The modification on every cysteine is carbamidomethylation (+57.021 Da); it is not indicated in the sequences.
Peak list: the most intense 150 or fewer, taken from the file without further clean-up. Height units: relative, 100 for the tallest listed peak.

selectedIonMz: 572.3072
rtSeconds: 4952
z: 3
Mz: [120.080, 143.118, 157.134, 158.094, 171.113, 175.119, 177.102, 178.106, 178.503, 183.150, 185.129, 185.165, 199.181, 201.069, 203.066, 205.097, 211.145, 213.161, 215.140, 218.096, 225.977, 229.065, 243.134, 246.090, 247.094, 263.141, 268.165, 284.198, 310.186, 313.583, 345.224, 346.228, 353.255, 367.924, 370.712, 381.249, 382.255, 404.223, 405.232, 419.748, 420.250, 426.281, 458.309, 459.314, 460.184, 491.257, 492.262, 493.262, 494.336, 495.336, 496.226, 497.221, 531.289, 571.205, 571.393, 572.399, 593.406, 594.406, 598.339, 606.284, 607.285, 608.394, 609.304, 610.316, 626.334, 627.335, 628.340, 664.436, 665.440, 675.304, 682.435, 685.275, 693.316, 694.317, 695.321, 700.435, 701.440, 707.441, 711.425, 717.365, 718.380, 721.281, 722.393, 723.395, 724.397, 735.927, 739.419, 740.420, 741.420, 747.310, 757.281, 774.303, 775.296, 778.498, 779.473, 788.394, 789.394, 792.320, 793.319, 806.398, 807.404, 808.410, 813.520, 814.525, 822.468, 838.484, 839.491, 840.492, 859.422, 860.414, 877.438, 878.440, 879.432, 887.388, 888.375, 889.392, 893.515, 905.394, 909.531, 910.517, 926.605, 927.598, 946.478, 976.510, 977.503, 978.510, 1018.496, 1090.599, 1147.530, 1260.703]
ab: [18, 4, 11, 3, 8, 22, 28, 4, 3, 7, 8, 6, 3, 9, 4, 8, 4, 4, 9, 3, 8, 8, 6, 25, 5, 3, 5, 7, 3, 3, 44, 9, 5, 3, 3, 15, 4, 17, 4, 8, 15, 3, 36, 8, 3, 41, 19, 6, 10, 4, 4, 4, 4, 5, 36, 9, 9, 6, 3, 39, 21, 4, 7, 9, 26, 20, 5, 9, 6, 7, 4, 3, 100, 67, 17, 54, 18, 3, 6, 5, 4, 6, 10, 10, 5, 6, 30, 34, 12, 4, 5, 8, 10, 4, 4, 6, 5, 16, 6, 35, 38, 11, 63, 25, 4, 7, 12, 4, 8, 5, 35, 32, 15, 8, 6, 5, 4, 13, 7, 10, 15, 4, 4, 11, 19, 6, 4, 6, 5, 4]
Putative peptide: MNPLGLIVALSDSGTAR
Estimated confidence: 0.90
Molecular formula: C73H127N21O24S | Theoretical neutral mass: 1713.9084 Da | Intensity explained: 46% | Bonds covered: 10 of 16 | Stretches of unproven order: M1-N2, P3-L6, G14-A16
Peak assignments:
158.094  y1-NH3
175.119  y1
218.096  a2
229.065  b2-NH3
246.090  b2
247.094  b2 isotope
268.165  int. PLG
284.198  int. LGL
381.249  int. PLGL
382.255  int. PLGL isotope
404.223  y4
491.257  y5
492.262  y5 isotope
493.262  y5 2nd isotope
494.336  int. PLGLI
495.336  int. PLGLI isotope
496.226  b5-NH3
593.406  int. PLGLIV
594.406  int. PLGLIV isotope
598.339  a6
606.284  y6
607.285  y6 isotope
609.304  b6-NH3
626.334  b6
627.335  b6 isotope
628.340  b6 2nd isotope
675.304  y7-H2O
693.316  y7
694.317  y7 isotope
695.321  y7 2nd isotope
711.425  a7
722.393  b7-NH3
723.395  b7-NH3 isotope
724.397  b7-NH3 2nd isotope
739.419  b7
788.394  y8-H2O
789.394  y8-H2O isotope
806.398  y8
838.484  b8
859.422  y9-H2O
860.414  y9-NH3
877.438  y9
878.440  y9 isotope
909.531  b9
976.510  y10

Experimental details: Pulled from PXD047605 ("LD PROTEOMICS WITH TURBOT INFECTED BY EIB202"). Organism: Scophthalmus maximus. Enzyme: trypsin. Mass spectrometer Q Exactive HF, fragmentation HCD.